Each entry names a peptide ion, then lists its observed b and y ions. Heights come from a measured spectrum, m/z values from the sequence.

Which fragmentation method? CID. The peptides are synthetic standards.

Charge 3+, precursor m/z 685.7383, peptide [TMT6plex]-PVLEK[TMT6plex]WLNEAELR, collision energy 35
244.65, 1.2 "y4^2+"
288.20, 40.5 "y2"
417.25, 2.4 "y3"
426.29, 7.1 "b2"
488.28, 15.5 "y4"
513.34, 20.2 "b5^2+"
515.77, 7.1 "y8^2+"
539.38, 8.3 "b3"
606.38, 23.8 "b6^2+"
617.33, 11.9 "y5"
662.92, 60.7 "b7^2+"
668.42, 38.1 "b4"
694.40, 17.9 "y9^2+"
719.94, 21.4 "b8^2+"
731.37, 8.3 "y6"
758.92, 11.9 "y10^2+"
784.47, 53.6 "b9^2+"
815.46, 15.5 "y11^2+"
819.98, 23.8 "b10^2+"
844.45, 8.3 "y7"
865.00, 6.0 "y12^2+"
884.51, 100.0 "b11^2+"
941.05, 27.4 "b12^2+"
1025.68, 3.6 "b5"
1030.53, 6.0 "y8"
1211.76, 6.0 "b6"
1324.84, 1.2 "b7"

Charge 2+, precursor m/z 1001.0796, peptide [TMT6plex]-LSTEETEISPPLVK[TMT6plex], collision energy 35
343.25, 5.0 "b1"
376.28, 23.0 "y1"
430.29, 5.0 "b2"
475.34, 13.0 "y2"
531.33, 4.0 "b3"
588.43, 7.0 "y3"
660.38, 15.0 "b4"
685.48, 19.0 "y4"
782.53, 100.0 "y5"
789.42, 23.0 "b5"
829.96, 1.0 "y13^2+"
869.57, 50.0 "y6"
890.47, 14.0 "b6"
982.65, 12.0 "y7"
1019.51, 43.0 "b7"
1111.69, 6.0 "y8"
1132.59, 44.0 "b8"
1212.74, 11.0 "y9"
1219.63, 56.0 "b9"
1316.68, 1.0 "b10"
1341.78, 6.0 "y10"
1470.83, 2.0 "y11"
1526.82, 3.0 "b12"
1571.87, 2.0 "y12"
1625.88, 4.0 "b13"
1658.91, 3.0 "y13"

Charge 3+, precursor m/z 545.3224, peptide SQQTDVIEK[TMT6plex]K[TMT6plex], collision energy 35
216.10, 13.0 "b2"
344.16, 5.0 "b3"
367.27, 15.0 "y2^2+"
376.28, 18.0 "y1"
431.79, 27.0 "y3^2+"
445.20, 6.0 "b4"
488.33, 59.0 "y4^2+"
537.87, 21.0 "y5^2+"
560.23, 6.0 "b5"
595.38, 29.0 "y6^2+"
629.85, 17.0 "b9^2+"
645.91, 52.0 "y7^2+"
659.30, 8.0 "b6"
709.93, 100.0 "y8^2+"
772.38, 5.0 "b7"
773.96, 5.0 "y9^2+"
901.43, 2.0 "b8"

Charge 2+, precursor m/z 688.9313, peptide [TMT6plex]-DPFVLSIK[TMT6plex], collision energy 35
345.20, 79.0 "b1"
376.28, 29.0 "y1"
442.25, 2.0 "b2"
489.36, 16.0 "y2"
516.84, 2.0 "y7^2+"
576.39, 40.0 "y3"
589.32, 19.0 "b3"
788.54, 10.0 "y5"
801.47, 23.0 "b5"
888.50, 11.0 "b6"
935.61, 4.0 "y6"
1001.59, 5.0 "b7"
1032.67, 100.0 "y7"

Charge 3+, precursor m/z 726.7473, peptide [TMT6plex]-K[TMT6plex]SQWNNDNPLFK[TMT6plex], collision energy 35
337.73, 1.0 "b2^2+"
367.24, 3.0 "y4^2+"
376.28, 17.0 "y1"
401.76, 5.0 "b3^2+"
424.27, 1.0 "y5^2+"
494.80, 7.0 "b4^2+"
523.34, 29.0 "y2"
551.82, 12.0 "b5^2+"
587.43, 5.0 "b1"
595.82, 1.0 "y8^2+"
608.85, 20.0 "b6^2+"
636.43, 11.0 "y3"
666.36, 100.0 "b7^2+"
674.46, 4.0 "b2"
688.86, 2.0 "y9^2+"
733.48, 41.0 "y4"
771.91, 13.0 "b9^2+"
802.52, 5.0 "b3"
828.45, 17.0 "b10^2+"
847.52, 39.0 "y5"
901.98, 10.0 "b11^2+"
962.55, 6.0 "y6"
988.60, 3.0 "b4"
1076.59, 5.0 "y7"
1102.64, 3.0 "b5"
1190.64, 2.0 "y8"
1216.68, 1.0 "b6"
1331.71, 3.0 "b7"
1445.75, 3.0 "b8"

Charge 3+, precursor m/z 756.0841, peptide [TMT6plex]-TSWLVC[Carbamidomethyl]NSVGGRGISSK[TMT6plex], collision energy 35
331.22, 15.1 "b1"
332.22, 3.0 "y4^2+"
376.28, 21.2 "y1"
418.25, 15.1 "b2"
463.31, 18.2 "y2"
495.80, 9.1 "y8^2+"
545.33, 12.1 "y9^2+"
550.34, 45.5 "y3"
588.85, 18.2 "y10^2+"
604.33, 30.3 "b3"
645.87, 18.2 "y11^2+"
663.42, 12.1 "y4"
717.41, 60.6 "b4"
720.45, 69.7 "y5"
725.89, 81.8 "y12^2+"
773.90, 27.3 "b12^2+"
775.42, 57.6 "y13^2+"
802.41, 6.1 "b13^2+"
816.48, 57.6 "b5"
831.96, 57.6 "y14^2+"
858.96, 6.1 "b14^2+"
902.47, 6.1 "b15^2+"
925.00, 57.6 "y15^2+"
933.57, 9.1 "y7"
945.99, 12.1 "b16^2+"
968.52, 100.0 "y16^2+"
976.51, 18.2 "b6"
990.59, 12.1 "y8"
1090.56, 12.1 "b7"
1177.59, 12.1 "b8"
1276.66, 6.1 "b9"
1290.73, 3.0 "y11"
1450.76, 6.1 "y12"

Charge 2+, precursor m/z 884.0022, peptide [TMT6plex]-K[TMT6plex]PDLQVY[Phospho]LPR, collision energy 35
272.17, 4.0 "y2"
385.26, 1.0 "y3"
520.83, 2.0 "b5^2+"
570.36, 4.0 "b6^2+"
587.43, 84.0 "b1"
590.79, 1.0 "y9^2+"
628.29, 5.0 "y4"
684.48, 1.0 "b2"
691.88, 11.0 "b7^2+"
727.35, 6.0 "y5"
748.42, 9.0 "b8^2+"
796.95, 4.0 "b9^2+"
799.51, 100.0 "b3"
855.41, 6.0 "y6"
912.59, 6.0 "b4"
968.50, 96.0 "y7"
1040.65, 8.0 "b5"
1083.52, 7.0 "y8"
1139.72, 6.0 "b6"
1180.58, 83.0 "y9"
1382.75, 2.0 "b7"
1495.83, 7.0 "b8"
1592.89, 2.0 "b9"

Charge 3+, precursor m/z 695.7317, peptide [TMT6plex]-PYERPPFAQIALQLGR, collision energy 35
329.21, 4.8 "y6^2+"
345.22, 11.9 "y3"
388.22, 16.7 "b4^2+"
436.75, 4.8 "b5^2+"
473.28, 9.5 "y4"
485.27, 4.8 "b6^2+"
490.29, 11.9 "b2"
558.81, 7.1 "b7^2+"
586.37, 19.0 "y5"
594.32, 9.5 "b8^2+"
607.36, 7.1 "y11^2+"
619.33, 26.2 "b3"
655.88, 61.9 "y12^2+"
657.40, 78.6 "y6"
658.35, 83.3 "b9^2+"
714.90, 31.0 "b10^2+"
733.93, 38.1 "y13^2+"
750.41, 83.3 "b11^2+"
770.49, 31.0 "y7"
775.43, 14.3 "b4"
798.45, 11.9 "y14^2+"
806.96, 69.0 "b12^2+"
870.99, 100.0 "b13^2+"
872.48, 40.5 "b5"
879.99, 11.9 "y15^2+"
898.55, 23.8 "y8"
927.53, 23.8 "b14^2+"
956.04, 54.8 "b15^2+"
969.58, 23.8 "y9"
1116.65, 4.8 "y10"
1213.71, 4.8 "y11"
1310.76, 23.8 "y12"

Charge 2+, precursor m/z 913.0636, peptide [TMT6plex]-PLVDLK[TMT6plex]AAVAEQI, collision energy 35
440.31, 7.7 "b2"
539.38, 7.7 "b3"
562.88, 15.4 "b6^2+"
598.39, 23.1 "b7^2+"
633.91, 53.9 "b8^2+"
654.40, 53.9 "b4"
683.45, 84.6 "b9^2+"
718.97, 53.9 "b10^2+"
767.49, 7.7 "b5"
783.49, 100.0 "b11^2+"
847.52, 84.6 "b12^2+"
1124.74, 7.7 "b6"
1171.72, 30.8 "y9"
1286.75, 15.4 "y10"

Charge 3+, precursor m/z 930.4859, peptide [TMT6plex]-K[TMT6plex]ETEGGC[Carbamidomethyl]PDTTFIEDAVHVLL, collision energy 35
358.74, 1.8 "b2^2+"
473.78, 3.6 "b4^2+"
481.31, 3.6 "y4"
610.82, 17.9 "b7^2+"
651.42, 3.6 "y6"
716.47, 32.1 "b2"
766.45, 1.8 "y7"
767.38, 8.9 "b10^2+"
817.52, 14.3 "b3"
865.43, 7.1 "y15^2+"
891.44, 26.8 "b12^2+"
893.94, 3.6 "y16^2+"
895.49, 3.6 "y8"
946.56, 1.8 "b4"
947.98, 17.9 "b13^2+"
1008.57, 1.8 "y9"
1012.51, 10.7 "b14^2+"
1060.60, 3.6 "b6"
1070.02, 39.3 "b15^2+"
1105.54, 64.3 "b16^2+"
1155.64, 100.0 "y10"
1220.63, 5.4 "b7"
1223.60, 3.6 "b18^2+"
1317.69, 3.6 "b8"
1357.74, 3.6 "y12"
1569.82, 1.8 "y14"

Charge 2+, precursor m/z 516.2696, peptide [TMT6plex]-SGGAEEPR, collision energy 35
175.12, 11.0 "y1"
272.17, 87.0 "y2"
317.20, 2.0 "b1"
401.21, 8.0 "y3"
431.25, 2.0 "b3"
601.29, 2.0 "y5"
631.32, 22.0 "b5"
715.34, 3.0 "y7"
760.37, 100.0 "b6"
857.42, 1.0 "b7"

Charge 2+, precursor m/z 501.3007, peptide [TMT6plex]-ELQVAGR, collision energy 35
175.12, 28.0 "y1"
232.14, 5.0 "y2"
303.18, 12.0 "y3"
322.20, 1.0 "y6^2+"
359.21, 46.0 "b1"
402.25, 25.0 "y4"
472.30, 32.0 "b2"
530.30, 19.0 "y5"
600.36, 93.0 "b3"
643.39, 81.0 "y6"
699.42, 100.0 "b4"
770.46, 83.0 "b5"
827.48, 71.0 "b6"